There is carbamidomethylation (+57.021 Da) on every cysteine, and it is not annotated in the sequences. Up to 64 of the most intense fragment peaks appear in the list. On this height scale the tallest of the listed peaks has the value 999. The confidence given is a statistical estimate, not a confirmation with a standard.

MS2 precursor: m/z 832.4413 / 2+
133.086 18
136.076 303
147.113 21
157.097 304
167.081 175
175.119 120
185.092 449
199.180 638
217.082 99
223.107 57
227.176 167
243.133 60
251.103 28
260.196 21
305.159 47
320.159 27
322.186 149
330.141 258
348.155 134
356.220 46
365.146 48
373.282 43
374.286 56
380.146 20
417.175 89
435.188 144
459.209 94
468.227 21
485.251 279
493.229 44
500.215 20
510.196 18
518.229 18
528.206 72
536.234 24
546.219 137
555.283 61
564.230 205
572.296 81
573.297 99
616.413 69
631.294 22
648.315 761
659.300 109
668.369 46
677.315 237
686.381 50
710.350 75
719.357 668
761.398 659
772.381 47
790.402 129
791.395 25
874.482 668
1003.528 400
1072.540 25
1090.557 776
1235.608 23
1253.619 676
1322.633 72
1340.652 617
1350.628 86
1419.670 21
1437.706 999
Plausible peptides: {"IIPSYSELIYYFR": 0.99}
PTMs: none
Chemical formula: C82H118N16O21
Monoisotopic mass: 1662.8657 Da
Error: +1.4 ppm
Matched intensity: 87%
Cleavages seen: 11 of 12
Precursor neutral mass: 1662.868 Da
Stretches of unproven order: none
Marked peaks:
- immonium Y, 136.076
- int(PS-CO), 157.097
- int(PS-H2O), 167.081
- y1, 175.119
- int(PS), 185.092
- a2, 199.180
- int(SE), 217.082
- int(SY-CO), 223.107
- b2, 227.176
- int(EL), 243.133
- int(SY), 251.103
- y2-NH3, 305.159
- y2, 322.186
- int(PSY), 348.155
- int(ELI), 356.220
- int(YSE), 380.146
- int(PSYS), 435.188
- y3-NH3, 468.227
- y3, 485.251
- int(YSEL), 493.229
- int(PSYSE), 564.230
- y4-NH3, 631.294
- y4, 648.315
- int(PSYSEL), 677.315
- y11-H2O 2+, 710.350
- y11 2+, 719.357
- y5, 761.398
- b7-H2O, 772.381
- b7, 790.402
- y6, 874.482
- y7, 1003.528
- y8-H2O, 1072.540
- y8, 1090.557
- y9-H2O, 1235.608
- y9, 1253.619
- y10-H2O, 1322.633
- y10, 1340.652
- y11, 1437.706

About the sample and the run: Sample source (organism): Homo sapiens. Fragmentation was carried out by HCD.